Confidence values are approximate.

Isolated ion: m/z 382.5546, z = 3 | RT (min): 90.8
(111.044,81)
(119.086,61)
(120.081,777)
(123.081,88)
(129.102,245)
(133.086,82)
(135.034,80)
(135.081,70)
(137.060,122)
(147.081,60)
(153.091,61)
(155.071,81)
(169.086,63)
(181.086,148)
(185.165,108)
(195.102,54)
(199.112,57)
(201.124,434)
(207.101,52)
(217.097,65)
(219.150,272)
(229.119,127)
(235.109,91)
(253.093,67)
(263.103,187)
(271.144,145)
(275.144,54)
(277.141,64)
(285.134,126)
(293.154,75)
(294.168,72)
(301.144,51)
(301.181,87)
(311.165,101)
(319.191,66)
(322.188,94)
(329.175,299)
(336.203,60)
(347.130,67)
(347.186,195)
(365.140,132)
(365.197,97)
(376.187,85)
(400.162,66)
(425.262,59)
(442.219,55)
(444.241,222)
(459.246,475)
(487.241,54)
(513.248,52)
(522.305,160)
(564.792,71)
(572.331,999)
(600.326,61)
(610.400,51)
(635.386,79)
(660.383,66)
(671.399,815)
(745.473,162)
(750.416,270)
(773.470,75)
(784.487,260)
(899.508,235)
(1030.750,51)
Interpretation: VFDIVIHRF
Confidence: 0.99
Elemental formula: C56H84N14O12
Calculated mass: 1144.6393 Da
Explained intensity: 52%
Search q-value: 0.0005
Interpreted peaks:
ion	m/z
Imm-F	120.08
int. DI-CO	201.12
a2	219.15
int. DI	229.12
int. FD-CO	235.11
int. FD	263.10
int. HR	294.17
y2	322.19
y5++	336.20
int. FDI	376.19
y3-NH3	442.22
y3	459.25
y4	572.33
y5	671.40
y6	784.49
y7	899.51
Likely interfering peptide: IFHDISLRF/3 at m/z 383.21, with b4 513.25, y4 522.31, y5 635.39, y6 750.42

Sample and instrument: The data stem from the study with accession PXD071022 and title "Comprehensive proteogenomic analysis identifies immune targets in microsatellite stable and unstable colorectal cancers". Sample species: Homo sapiens. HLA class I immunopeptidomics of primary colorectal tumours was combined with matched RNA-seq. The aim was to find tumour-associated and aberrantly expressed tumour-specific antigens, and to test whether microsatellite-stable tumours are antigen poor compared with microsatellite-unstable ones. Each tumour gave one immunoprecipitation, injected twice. Sample conditions: material: primary tumor tissue (sigmoid colon); clinical group: colon adenocarcinoma; extract: HLA class I peptides (W6/32 immunoprecipitation). The peptides were measured without protease digestion. The instrument in this experiment was Orbitrap Ascend.